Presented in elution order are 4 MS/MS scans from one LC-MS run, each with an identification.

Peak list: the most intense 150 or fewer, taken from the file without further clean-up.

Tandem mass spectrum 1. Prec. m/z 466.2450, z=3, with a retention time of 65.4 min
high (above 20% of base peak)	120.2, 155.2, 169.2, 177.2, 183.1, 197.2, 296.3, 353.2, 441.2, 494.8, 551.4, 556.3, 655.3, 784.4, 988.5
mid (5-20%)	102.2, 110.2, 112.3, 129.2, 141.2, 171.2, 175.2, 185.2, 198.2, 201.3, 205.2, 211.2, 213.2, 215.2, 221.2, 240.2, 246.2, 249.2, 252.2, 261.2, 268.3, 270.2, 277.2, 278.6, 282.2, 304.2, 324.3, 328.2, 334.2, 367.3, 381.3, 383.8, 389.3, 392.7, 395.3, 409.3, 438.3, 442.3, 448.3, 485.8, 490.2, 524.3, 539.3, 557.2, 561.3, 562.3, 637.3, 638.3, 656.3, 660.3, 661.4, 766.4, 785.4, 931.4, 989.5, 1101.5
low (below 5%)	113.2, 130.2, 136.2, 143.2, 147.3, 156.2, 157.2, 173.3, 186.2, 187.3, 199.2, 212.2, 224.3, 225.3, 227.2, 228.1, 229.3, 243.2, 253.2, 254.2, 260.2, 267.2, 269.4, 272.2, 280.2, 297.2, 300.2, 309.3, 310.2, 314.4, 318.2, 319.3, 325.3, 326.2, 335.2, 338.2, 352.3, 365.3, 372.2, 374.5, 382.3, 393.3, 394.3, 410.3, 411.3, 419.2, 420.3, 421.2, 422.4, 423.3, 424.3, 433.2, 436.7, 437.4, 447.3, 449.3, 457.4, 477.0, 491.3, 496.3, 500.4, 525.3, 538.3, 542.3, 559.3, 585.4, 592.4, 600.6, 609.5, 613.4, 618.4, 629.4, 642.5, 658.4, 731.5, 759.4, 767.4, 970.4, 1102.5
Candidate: (+26)-LGVLGFEVDHER
Estimated probability: 85%
Lower-ranked matches: something else (prob. 15%)
Annotation:
immonium H 110.2
immonium F 120.2
a2 169.2
y1 175.2
b2 197.2
y3^2 221.2
a3 268.3
y4^2 278.6
b3 296.3
y2 304.2
y5^2 328.2
a4 381.3
y6-H2O^2 383.8
b4 409.3
b4 isotope 410.3
a5 438.3
y3 441.2
y3 isotope 442.3
b5-H2O 448.3
b5-H2O isotope 449.3
y8^2 494.8
y9^2 551.4
y4 556.3
y4 isotope 557.2
b6 613.4
y5-H2O 637.3
y5 655.3
y5 isotope 656.3
y6-H2O 766.4
y6 784.4
y6 isotope 785.4
y7 931.4
y8 988.5
y8 isotope 989.5
y9 1101.5
y9 isotope 1102.5

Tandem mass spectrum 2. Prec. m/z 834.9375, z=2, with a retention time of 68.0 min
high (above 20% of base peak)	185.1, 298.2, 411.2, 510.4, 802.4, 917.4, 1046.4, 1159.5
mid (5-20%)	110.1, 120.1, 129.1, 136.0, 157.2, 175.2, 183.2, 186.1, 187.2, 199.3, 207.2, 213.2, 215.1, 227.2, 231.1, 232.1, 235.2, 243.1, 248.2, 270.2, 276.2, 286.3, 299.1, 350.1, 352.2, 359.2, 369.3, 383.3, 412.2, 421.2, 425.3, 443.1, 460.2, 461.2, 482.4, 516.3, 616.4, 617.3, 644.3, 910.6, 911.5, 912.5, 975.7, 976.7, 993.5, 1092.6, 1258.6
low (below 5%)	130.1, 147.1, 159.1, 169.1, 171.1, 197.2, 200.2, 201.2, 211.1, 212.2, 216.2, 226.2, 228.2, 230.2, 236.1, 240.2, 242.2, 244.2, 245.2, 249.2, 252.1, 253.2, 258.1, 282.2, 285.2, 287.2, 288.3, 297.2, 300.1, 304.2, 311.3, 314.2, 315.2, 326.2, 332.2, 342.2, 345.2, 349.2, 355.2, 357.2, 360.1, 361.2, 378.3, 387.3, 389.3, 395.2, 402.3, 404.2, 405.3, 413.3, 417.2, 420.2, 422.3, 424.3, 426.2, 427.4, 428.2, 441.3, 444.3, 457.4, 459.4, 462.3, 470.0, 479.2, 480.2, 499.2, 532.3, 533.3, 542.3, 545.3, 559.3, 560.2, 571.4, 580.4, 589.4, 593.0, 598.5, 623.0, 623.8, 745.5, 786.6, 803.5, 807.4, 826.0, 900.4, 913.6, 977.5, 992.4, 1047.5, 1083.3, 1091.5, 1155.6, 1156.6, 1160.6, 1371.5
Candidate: (+26)-SALLVLEDGTQFHGR
Estimated probability: 90%
Annotation:
immonium H 110.1
immonium F 120.1
a2 or y1-H2O 157.2
y1 175.2
b2 185.1
y2-NH3 215.1
y2 232.1
a3 270.2
b3 298.2
y3-NH3 352.2
y3 369.3
a4 383.3
b4 411.2
b4 isotope 412.2
a5 482.4
y4-NH3 499.2
b5 510.4
y4 516.3
y5 644.3
y7 802.4
y7 isotope 803.5
y8-NH3 900.4
y8 917.4
y9 1046.4
y9 isotope 1047.5
y10 1159.5
y10 isotope 1160.6
y11 1258.6

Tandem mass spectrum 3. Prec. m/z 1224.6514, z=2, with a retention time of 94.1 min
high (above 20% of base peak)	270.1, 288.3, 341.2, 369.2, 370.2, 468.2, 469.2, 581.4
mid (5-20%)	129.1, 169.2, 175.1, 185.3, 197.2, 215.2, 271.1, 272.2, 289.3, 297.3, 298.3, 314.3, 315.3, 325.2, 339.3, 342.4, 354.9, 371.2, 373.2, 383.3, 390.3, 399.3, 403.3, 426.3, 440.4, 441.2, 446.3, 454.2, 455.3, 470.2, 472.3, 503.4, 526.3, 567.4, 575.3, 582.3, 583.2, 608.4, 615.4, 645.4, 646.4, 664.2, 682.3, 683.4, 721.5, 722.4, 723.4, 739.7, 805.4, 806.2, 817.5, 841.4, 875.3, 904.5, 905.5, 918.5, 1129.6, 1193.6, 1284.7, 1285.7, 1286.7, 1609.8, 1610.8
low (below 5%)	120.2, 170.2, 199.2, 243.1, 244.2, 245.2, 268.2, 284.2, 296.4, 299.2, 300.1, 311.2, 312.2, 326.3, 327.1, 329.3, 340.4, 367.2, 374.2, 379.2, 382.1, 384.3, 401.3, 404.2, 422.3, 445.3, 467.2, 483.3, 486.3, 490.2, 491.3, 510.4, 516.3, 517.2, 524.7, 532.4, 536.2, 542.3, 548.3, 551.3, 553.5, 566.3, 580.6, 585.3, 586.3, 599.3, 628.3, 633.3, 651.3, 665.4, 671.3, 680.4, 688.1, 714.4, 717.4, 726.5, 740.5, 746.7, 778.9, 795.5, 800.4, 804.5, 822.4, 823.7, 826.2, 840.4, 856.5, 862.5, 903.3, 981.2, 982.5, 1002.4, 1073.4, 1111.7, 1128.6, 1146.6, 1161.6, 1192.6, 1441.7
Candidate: (+26)-AGDVVLTGTPAGVGPLLSGDELDIR
Estimated probability: 90%
Annotation:
y1 175.1
b3 270.1
y2 288.3
a4 341.2
b4 369.2
b4 isotope 370.2
y3 403.3
a5 440.4
b5 468.2
b5 isotope 469.2
y4 516.3
a6 553.5
b6 581.4
b6 isotope 582.3
y5 645.4
b7 682.3
b8-H2O 721.5
b8-NH3 722.4
b8-NH3 isotope 723.4
y7-NH3 800.4
y7 817.5
b9-H2O 822.4
b9 840.4
y8 904.5
y8 isotope 905.5
y12 1284.7

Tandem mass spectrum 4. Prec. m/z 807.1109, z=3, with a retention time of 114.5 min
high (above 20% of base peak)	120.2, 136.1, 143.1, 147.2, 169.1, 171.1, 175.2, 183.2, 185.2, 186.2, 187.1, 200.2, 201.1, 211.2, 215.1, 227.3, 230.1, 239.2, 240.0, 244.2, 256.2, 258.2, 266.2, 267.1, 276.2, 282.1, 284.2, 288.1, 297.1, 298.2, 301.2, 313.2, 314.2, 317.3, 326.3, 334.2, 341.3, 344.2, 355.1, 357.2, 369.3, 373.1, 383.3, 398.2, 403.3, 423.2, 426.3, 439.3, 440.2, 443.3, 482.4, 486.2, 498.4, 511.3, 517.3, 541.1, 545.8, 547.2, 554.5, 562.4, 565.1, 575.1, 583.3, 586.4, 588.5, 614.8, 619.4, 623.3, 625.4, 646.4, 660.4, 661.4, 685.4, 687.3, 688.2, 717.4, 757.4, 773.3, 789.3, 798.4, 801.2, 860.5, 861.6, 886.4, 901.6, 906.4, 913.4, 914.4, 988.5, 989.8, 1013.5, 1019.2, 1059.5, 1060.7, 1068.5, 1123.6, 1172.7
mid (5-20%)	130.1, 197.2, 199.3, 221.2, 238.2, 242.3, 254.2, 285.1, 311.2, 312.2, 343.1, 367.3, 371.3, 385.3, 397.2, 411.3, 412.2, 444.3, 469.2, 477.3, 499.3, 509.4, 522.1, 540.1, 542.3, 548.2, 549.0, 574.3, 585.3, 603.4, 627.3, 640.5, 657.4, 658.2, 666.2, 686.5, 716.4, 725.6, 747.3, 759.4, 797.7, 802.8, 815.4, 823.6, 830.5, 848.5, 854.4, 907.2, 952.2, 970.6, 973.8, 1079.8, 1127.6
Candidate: (ac)-QLVGYLVSHSGLPLDLPALQEK
Estimated probability: 90%
Annotation:
immonium Y 136.1
a1 143.1
b1 171.1
a2 256.2
y2-H2O 258.2
b2-H2O 266.2
b2-NH3 267.1
y2 276.2
b2 284.2
a3 355.1
b3 383.3
b4-NH3 423.2
b4 440.2
y4 517.3
y10^2 562.4
b5-H2O 585.3
b5 603.4
y6 685.4
y6 isotope 686.5
b6 716.4
y14^2 759.4
y7 798.4
b7 815.4
y8 913.4
y8 isotope 914.4
b18^2 952.2
y19^2 1019.2
y10 1123.6

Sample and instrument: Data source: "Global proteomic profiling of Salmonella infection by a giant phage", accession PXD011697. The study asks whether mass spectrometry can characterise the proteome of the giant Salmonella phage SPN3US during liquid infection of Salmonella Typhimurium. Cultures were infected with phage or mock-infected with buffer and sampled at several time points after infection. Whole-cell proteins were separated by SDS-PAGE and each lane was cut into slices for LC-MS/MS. Sample conditions: organism: Salmonella enterica serovar Typhimurium; material: cells; medium: M9CA medium with glucose. Protease: trypsin. The instrument used was Orbitrap Fusion Lumos. Fragments were measured at unit resolution, so match them within 0.5 m/z.